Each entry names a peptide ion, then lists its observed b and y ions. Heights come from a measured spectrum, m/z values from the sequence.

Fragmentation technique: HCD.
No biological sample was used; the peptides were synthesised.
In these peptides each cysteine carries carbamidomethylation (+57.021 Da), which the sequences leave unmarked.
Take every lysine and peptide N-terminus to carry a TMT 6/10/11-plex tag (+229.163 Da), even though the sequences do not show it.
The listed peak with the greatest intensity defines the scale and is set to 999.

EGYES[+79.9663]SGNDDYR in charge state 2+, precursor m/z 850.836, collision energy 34
MZ=175.119 height=180 assignment=y1
MZ=338.182 height=999 assignment=y2
MZ=359.213 height=140 assignment=b1
MZ=416.234 height=90 assignment=b2
MZ=453.209 height=130 assignment=y3
MZ=579.298 height=90 assignment=b3
MZ=708.340 height=90 assignment=b4
MZ=739.301 height=20 assignment=y6
MZ=826.333 height=80 assignment=y7
MZ=1363.489 height=20 assignment=b10

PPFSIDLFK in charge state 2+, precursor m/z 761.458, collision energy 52
MZ=327.223 height=220 assignment=b1
MZ=376.276 height=999 assignment=y1
MZ=424.276 height=60 assignment=b2
MZ=523.344 height=470 assignment=y2
MZ=571.344 height=270 assignment=b3
MZ=636.428 height=280 assignment=y3
MZ=658.376 height=350 assignment=b4
MZ=751.455 height=100 assignment=y4
MZ=771.460 height=60 assignment=b5
MZ=886.487 height=360 assignment=b6
MZ=951.571 height=40 assignment=y6
MZ=999.571 height=20 assignment=b7
MZ=1195.692 height=30 assignment=y8

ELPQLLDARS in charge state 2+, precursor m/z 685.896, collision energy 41
MZ=262.151 height=50 assignment=y2
MZ=333.188 height=999 assignment=y3
MZ=359.213 height=669 assignment=b1
MZ=448.215 height=60 assignment=y4
MZ=472.297 height=589 assignment=b2
MZ=569.350 height=70 assignment=b3
MZ=697.408 height=320 assignment=b4
MZ=810.492 height=190 assignment=b5
MZ=899.495 height=390 assignment=y8
MZ=923.576 height=60 assignment=b6
MZ=1012.579 height=200 assignment=y9
MZ=1038.603 height=270 assignment=b7
MZ=1109.640 height=50 assignment=b8

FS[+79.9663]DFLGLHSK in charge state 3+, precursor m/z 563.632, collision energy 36
MZ=300.687 height=480 assignment=y3++
MZ=357.229 height=30 assignment=y4++
MZ=376.276 height=300 assignment=y1
MZ=377.239 height=90 assignment=b1
MZ=385.740 height=60 assignment=y5++
MZ=442.282 height=30 assignment=y6++
MZ=463.308 height=999 assignment=y2
MZ=515.816 height=30 assignment=y7++
MZ=600.367 height=350 assignment=y3
MZ=659.264 height=100 assignment=b3
MZ=713.451 height=30 assignment=y4
MZ=770.472 height=120 assignment=y5
MZ=806.332 height=120 assignment=b4
MZ=883.556 height=10 assignment=y6
MZ=919.416 height=30 assignment=b5
MZ=976.438 height=80 assignment=b6
MZ=1089.522 height=30 assignment=b7

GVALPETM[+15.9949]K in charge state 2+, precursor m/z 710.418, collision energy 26
MZ=287.192 height=80 assignment=b1
MZ=376.276 height=110 assignment=y1
MZ=386.260 height=250 assignment=b2
MZ=425.731 height=20 assignment=y5++
MZ=457.297 height=360 assignment=b3
MZ=570.381 height=999 assignment=b4
MZ=624.359 height=110 assignment=y3
MZ=796.477 height=130 assignment=b6
MZ=850.454 height=729 assignment=y5
MZ=897.524 height=30 assignment=b7
MZ=963.538 height=130 assignment=y6
MZ=1034.575 height=200 assignment=y7
MZ=1044.560 height=30 assignment=b8
MZ=1133.644 height=30 assignment=y8

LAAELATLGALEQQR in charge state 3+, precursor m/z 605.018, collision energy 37
MZ=175.119 height=110 assignment=y1
MZ=303.178 height=50 assignment=y2
MZ=337.185 height=10 assignment=y5++
MZ=343.254 height=50 assignment=b1
MZ=414.291 height=60 assignment=b2
MZ=431.236 height=180 assignment=y3
MZ=485.328 height=120 assignment=b3
MZ=560.279 height=270 assignment=y4
MZ=614.371 height=819 assignment=b4
MZ=673.363 height=220 assignment=y5
MZ=727.455 height=470 assignment=b5
MZ=744.400 height=210 assignment=y6
MZ=798.492 height=340 assignment=b6
MZ=801.421 height=999 assignment=y7
MZ=899.540 height=210 assignment=b7
MZ=914.505 height=170 assignment=y8
MZ=1015.553 height=110 assignment=y9
MZ=1069.646 height=20 assignment=b9
MZ=1086.590 height=30 assignment=y10
MZ=1140.683 height=10 assignment=b10

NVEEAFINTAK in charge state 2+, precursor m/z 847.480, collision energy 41
MZ=344.213 height=999 assignment=b1
MZ=376.276 height=490 assignment=y1
MZ=443.282 height=350 assignment=b2
MZ=447.313 height=270 assignment=y2
MZ=548.361 height=170 assignment=y3
MZ=572.324 height=390 assignment=b3
MZ=662.403 height=210 assignment=y4
MZ=701.367 height=470 assignment=b4
MZ=772.404 height=440 assignment=b5
MZ=775.488 height=100 assignment=y5
MZ=919.472 height=230 assignment=b6
MZ=922.556 height=50 assignment=y6
MZ=993.593 height=40 assignment=y7
MZ=1032.556 height=60 assignment=b7
MZ=1122.636 height=20 assignment=y8
MZ=1146.599 height=40 assignment=b8